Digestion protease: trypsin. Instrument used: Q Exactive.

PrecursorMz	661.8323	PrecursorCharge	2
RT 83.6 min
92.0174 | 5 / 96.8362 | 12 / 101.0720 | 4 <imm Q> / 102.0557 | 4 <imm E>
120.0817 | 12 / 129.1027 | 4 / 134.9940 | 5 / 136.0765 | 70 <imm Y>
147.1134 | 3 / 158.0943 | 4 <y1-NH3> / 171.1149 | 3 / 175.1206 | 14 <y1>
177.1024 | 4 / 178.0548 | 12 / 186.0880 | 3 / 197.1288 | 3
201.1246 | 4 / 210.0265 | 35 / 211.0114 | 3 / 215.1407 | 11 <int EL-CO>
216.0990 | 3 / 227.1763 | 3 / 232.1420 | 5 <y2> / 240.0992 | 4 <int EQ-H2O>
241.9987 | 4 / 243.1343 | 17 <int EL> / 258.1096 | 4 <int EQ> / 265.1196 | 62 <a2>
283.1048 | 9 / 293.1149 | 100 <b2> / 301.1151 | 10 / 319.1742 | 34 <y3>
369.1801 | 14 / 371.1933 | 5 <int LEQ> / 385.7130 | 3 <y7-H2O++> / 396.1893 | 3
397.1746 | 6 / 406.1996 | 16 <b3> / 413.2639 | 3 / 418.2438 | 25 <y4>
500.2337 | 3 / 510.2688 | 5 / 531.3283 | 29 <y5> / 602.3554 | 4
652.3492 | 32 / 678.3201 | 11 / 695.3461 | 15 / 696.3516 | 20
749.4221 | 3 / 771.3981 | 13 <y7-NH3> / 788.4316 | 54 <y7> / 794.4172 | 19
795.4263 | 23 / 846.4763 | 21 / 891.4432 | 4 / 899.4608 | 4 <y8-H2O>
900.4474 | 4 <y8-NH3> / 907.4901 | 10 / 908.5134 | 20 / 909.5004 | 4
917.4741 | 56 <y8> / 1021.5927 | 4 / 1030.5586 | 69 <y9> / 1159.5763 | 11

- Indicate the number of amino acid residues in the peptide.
  11 residues long.

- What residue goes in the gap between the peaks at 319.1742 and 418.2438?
  Measured gap 99.0696 versus residue mass 99.0684: a match to valine (V).

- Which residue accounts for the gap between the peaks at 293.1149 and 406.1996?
  A difference of 113.0847 is observed; it matches leucine or isoleucine (L/I), residue mass 113.0841.

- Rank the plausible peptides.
  1) YELEQELVSGR | confident, 99%
Further peaks fit a co-eluting peptide: QGDILVNASTFR [z=2] - b2 186.0880, b3 301.1151, y4 510.2688, y6 695.3461, y7 794.4172